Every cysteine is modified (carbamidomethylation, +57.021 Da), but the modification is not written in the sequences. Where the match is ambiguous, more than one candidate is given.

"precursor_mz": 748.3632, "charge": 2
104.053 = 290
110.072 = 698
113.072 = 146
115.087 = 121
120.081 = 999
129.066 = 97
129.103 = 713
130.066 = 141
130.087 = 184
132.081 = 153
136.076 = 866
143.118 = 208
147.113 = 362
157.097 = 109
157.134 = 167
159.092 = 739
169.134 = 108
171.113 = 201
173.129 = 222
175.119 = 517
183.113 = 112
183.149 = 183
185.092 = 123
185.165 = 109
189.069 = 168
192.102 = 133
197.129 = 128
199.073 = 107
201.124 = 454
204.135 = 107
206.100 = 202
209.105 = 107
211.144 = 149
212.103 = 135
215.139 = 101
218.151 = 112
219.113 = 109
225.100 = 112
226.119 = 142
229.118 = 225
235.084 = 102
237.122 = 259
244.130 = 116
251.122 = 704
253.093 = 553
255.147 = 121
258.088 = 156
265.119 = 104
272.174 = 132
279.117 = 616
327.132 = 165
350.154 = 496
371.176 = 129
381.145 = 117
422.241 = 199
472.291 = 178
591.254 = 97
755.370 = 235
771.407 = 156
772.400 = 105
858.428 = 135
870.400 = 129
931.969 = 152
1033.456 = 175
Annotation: 120.08 (immonium F) | 136.08 (immonium Y) | 129.10 (y1-H2O) | 251.12 (a2) | 279.12 (b2) | 350.15 (b3) | 201.12 (y2-NH3) | 147.11 (y1) | 104.05 (immonium M) | 755.37 (y7) | 422.24 (y4) | 130.09 (y1-NH3) | 1033.46 (y9) | 870.40 (y8) | 218.15 (y2)
Call: MFAIYDGFEGFAK (confident)
Modifications: none
Molecular formula: C72H98N14O19S
Theoretical neutral mass: 1494.6853 Da
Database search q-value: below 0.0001
Source protein: ATP-dependent 6-phosphofructokinase (PFKP, A0ABI7YTJ9)
Taxon: Felis catus
Residues whose order the peaks leave open: M1-F2, G7-E9, G10-F11

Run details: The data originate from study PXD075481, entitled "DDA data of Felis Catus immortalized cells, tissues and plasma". The sample analysed here came from Felis catus. Experimental condition: material: brain tissue; health: healthy. Peptides were produced with trypsin as the protease. Instrument: Q Exactive HF (fragmentation by HCD).